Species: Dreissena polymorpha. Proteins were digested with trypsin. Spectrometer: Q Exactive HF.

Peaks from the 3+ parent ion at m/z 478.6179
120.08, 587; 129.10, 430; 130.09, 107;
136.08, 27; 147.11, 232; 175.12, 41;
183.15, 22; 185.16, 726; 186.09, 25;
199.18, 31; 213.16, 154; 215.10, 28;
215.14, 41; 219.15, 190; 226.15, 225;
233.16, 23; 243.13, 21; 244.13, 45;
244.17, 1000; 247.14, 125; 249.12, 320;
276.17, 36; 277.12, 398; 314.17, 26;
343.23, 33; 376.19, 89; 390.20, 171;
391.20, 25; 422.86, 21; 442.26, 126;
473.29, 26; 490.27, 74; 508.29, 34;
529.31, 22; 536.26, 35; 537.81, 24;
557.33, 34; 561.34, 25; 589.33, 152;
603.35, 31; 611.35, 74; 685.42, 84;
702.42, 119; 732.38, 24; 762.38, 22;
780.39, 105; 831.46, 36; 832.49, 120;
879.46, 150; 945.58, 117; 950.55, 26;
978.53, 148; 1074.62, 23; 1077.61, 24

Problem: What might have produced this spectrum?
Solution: IVFELFKDVVPK (confidence 99%)

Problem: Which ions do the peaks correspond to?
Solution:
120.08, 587 [immonium F]; 129.10, 430 [y1-H2O]; 130.09, 107 [y1-NH3];
136.08, 27 [?]; 147.11, 232 [y1]; 175.12, 41 [?];
183.15, 22 [?]; 185.16, 726 [a2]; 186.09, 25 [?];
199.18, 31 [?]; 213.16, 154 [b2]; 215.10, 28 [internal DV];
215.14, 41 [internal EL-CO]; 219.15, 190 [internal VF-CO]; 226.15, 225 [y2-H2O];
233.16, 23 [?]; 243.13, 21 [internal EL]; 244.13, 45 [?];
244.17, 1000 [y2]; 247.14, 125 [internal VF]; 249.12, 320 [internal FE-CO];
276.17, 36 [internal FK]; 277.12, 398 [internal FE]; 314.17, 26 [internal DVV];
343.23, 33 [y3]; 376.19, 89 [internal VFE]; 390.20, 171 [internal FEL];
391.20, 25 [internal FKD]; 422.86, 21 [?]; 442.26, 126 [?];
473.29, 26 [y8 2+]; 490.27, 74 [internal FKDV]; 508.29, 34 [?];
529.31, 22 [?]; 536.26, 35 [?]; 537.81, 24 [y9 2+];
557.33, 34 [y5]; 561.34, 25 [?]; 589.33, 152 [?];
603.35, 31 [?]; 611.35, 74 [y10 2+]; 685.42, 84 [y6];
702.42, 119 [?]; 732.38, 24 [?]; 762.38, 22 [?];
780.39, 105 [?]; 831.46, 36 [?]; 832.49, 120 [y7];
879.46, 150 [?]; 945.58, 117 [y8]; 950.55, 26 [?];
978.53, 148 [?]; 1074.62, 23 [y9]; 1077.61, 24 [?]

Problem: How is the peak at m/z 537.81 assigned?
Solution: The ion y9 2+ gives the peak at m/z 537.81; it corresponds to the last 9 residues (ELFKDVVPK), charge 2+.

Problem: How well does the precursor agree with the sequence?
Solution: The deviation from the calculated m/z of 478.6183 is -0.8 ppm.

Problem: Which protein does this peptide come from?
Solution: Peptidyl-prolyl cis-trans isomerase (DPMN_100766, A0A9D4LJU8), residues 36 to 47.

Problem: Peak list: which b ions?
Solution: b2.